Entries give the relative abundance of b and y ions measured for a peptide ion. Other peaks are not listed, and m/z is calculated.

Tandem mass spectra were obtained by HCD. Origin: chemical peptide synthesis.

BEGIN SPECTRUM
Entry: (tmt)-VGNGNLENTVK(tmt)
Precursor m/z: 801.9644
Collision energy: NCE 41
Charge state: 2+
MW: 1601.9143
#Product m/z | Relative intensity | Annotation
329.239 | 58 | b1
376.276 | 100 | y1
386.260 | 27 | b2
475.344 | 35 | y2
500.303 | 34 | b3
557.324 | 20 | b4
576.392 | 24 | y3
671.367 | 78 | b5
690.435 | 28 | y4
784.451 | 27 | b6
819.477 | 14 | y5
913.494 | 27 | b7
932.561 | 7 | y6
1027.537 | 23 | b8
1046.604 | 3 | y7
1103.626 | 4 | y8
1128.585 | 10 | b9
1217.669 | 2 | y9
1227.653 | 4 | b10
1274.690 | 7 | y10
END SPECTRUM

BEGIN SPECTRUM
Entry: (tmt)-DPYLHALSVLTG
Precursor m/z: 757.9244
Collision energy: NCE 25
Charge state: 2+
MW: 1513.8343
#Product m/z | Relative intensity | Annotation
177.087 | 2 | y2
290.171 | 4 | y3
345.197 | 13 | b1
463.750 | 42 | b6^2
476.271 | 2 | y5
520.292 | 62 | b7^2
563.808 | 80 | b8^2
589.356 | 2 | y6
605.313 | 2 | b3
613.343 | 47 | b9^2
669.885 | 100 | b10^2
718.397 | 9 | b4
720.408 | 51 | b11^2
797.452 | 2 | y8
855.456 | 9 | b5
926.493 | 5 | b6
1039.577 | 5 | b7
1126.609 | 2 | b8
1170.652 | 4 | y11
END SPECTRUM

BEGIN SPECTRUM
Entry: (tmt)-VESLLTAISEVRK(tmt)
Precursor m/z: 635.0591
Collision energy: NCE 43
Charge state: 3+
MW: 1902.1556
#Product m/z | Relative intensity | Annotation
266.692 | 5 | y2^2
316.226 | 100 | y3^2
329.239 | 53 | b1
376.276 | 74 | y1
380.748 | 5 | y4^2
424.264 | 9 | y5^2
458.281 | 51 | b2
480.806 | 7 | y6^2
516.324 | 14 | y7^2
532.377 | 6 | y2
545.313 | 68 | b3
566.848 | 16 | y8^2
623.390 | 18 | y9^2
631.445 | 20 | y3
658.397 | 99 | b4
679.932 | 8 | y10^2
723.448 | 22 | y11^2
760.488 | 5 | y4
764.451 | 12 | b12^2
771.481 | 57 | b5
787.969 | 41 | y12^2
847.520 | 23 | y5
872.529 | 28 | b6
943.566 | 35 | b7
960.604 | 15 | y6
1031.641 | 22 | y7
1056.650 | 7 | b8
1132.689 | 31 | y8
1143.682 | 3 | b9
1245.773 | 17 | y9
1272.725 | 3 | b10
1358.857 | 3 | y10
1445.889 | 5 | y11
1574.932 | 2 | y12
END SPECTRUM

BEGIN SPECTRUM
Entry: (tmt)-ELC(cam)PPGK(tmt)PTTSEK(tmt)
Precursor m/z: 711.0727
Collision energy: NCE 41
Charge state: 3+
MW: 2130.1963
#Product m/z | Relative intensity | Annotation
359.213 | 100 | b1
376.276 | 34 | y1
446.253 | 2 | y6^2
472.297 | 57 | b2
505.318 | 10 | y2
592.350 | 23 | y3
620.860 | 21 | b7^2
624.882 | 5 | y7^2
632.328 | 76 | b3
653.393 | 6 | y8^2
693.398 | 20 | y4
701.919 | 29 | y9^2
719.910 | 2 | b9^2
729.380 | 6 | b4
750.445 | 40 | y10^2
770.434 | 4 | b10^2
794.446 | 12 | y5
813.950 | 1 | b11^2
830.461 | 5 | y11^2
878.471 | 2 | b12^2
883.455 | 6 | b6
887.003 | 2 | y12^2
891.498 | 87 | y6
1240.712 | 1 | b7
1305.778 | 4 | y8
1402.831 | 7 | y9
1499.883 | 3 | y10
END SPECTRUM

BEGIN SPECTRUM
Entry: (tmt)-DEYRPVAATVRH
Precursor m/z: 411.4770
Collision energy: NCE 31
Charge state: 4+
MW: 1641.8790
#Product m/z | Relative intensity | Annotation
156.077 | 29 | y1
206.127 | 5 | y3^2
256.651 | 23 | y4^2
292.169 | 10 | y5^2
312.178 | 25 | y2
327.688 | 3 | y6^2
345.197 | 31 | b1
390.556 | 5 | y10^3
397.206 | 59 | b4^2
411.246 | 51 | y3
433.570 | 7 | y11^3
445.732 | 17 | b5^2
474.240 | 34 | b2
495.266 | 87 | b6^2
496.610 | 22 | b11^3
512.294 | 59 | y4
530.785 | 100 | b7^2
566.303 | 59 | b8^2
583.331 | 26 | y5
585.331 | 4 | y10^2
616.827 | 14 | b9^2
637.303 | 4 | b3
654.368 | 8 | y6
666.361 | 3 | b10^2
753.437 | 2 | y7
END SPECTRUM

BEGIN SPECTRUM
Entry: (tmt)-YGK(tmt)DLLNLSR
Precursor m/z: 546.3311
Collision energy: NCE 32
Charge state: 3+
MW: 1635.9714
#Product m/z | Relative intensity | Annotation
175.119 | 52 | y1
262.151 | 4 | y2
393.234 | 7 | b1
404.260 | 7 | b3^2
461.774 | 100 | b4^2
489.278 | 4 | y4
518.316 | 34 | b5^2
574.858 | 30 | b6^2
602.362 | 12 | y5
622.880 | 22 | y9^2
631.879 | 75 | b7^2
688.421 | 34 | b8^2
715.446 | 54 | y6
731.937 | 49 | b9^2
830.473 | 6 | y7
END SPECTRUM

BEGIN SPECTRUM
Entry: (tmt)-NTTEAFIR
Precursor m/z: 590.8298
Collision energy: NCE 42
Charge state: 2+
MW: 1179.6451
#Product m/z | Relative intensity | Annotation
175.119 | 100 | y1
288.203 | 8 | y2
344.213 | 21 | b1
435.271 | 6 | y3
445.261 | 15 | b2
506.309 | 36 | y4
546.308 | 14 | b3
635.351 | 6 | y5
675.351 | 70 | b4
736.399 | 8 | y6
746.388 | 71 | b5
837.446 | 9 | y7
893.457 | 20 | b6
END SPECTRUM

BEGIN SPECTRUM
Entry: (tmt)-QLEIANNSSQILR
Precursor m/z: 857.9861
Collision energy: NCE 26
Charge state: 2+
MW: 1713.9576
#Product m/z | Relative intensity | Annotation
175.119 | 50 | y1
288.203 | 12 | y2
358.229 | 100 | b1
401.287 | 5 | y3
471.313 | 54 | b2
600.355 | 86 | b3
616.378 | 6 | y5
703.410 | 12 | y6
713.440 | 51 | b4
784.477 | 34 | b5
817.453 | 13 | y7
898.520 | 18 | b6
931.496 | 24 | y8
1002.533 | 65 | y9
1012.562 | 10 | b7
1099.594 | 7 | b8
1115.617 | 49 | y10
1186.627 | 5 | b9
1244.659 | 43 | y11
1357.743 | 65 | y12
1427.769 | 8 | b11
1540.853 | 22 | b12
END SPECTRUM

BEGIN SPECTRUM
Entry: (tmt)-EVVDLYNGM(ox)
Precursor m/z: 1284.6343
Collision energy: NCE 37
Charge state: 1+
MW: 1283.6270
#Product m/z | Relative intensity | Annotation
359.213 | 35 | b1
458.281 | 30 | b2
557.350 | 14 | b3
672.377 | 100 | b4
785.461 | 20 | b5
948.524 | 7 | b6
1062.567 | 3 | b7
END SPECTRUM

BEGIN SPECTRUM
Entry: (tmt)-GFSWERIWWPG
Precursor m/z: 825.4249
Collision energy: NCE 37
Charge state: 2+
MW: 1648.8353
#Product m/z | Relative intensity | Annotation
173.092 | 100 | y2
287.192 | 23 | b1
359.171 | 14 | y3
434.260 | 22 | b2
496.761 | 55 | b6^2
521.292 | 26 | b3
553.303 | 17 | b7^2
646.343 | 76 | b8^2
707.371 | 26 | b4
739.383 | 66 | b9^2
814.436 | 12 | y6
836.414 | 23 | b5
992.515 | 10 | b6
1291.678 | 11 | b8
END SPECTRUM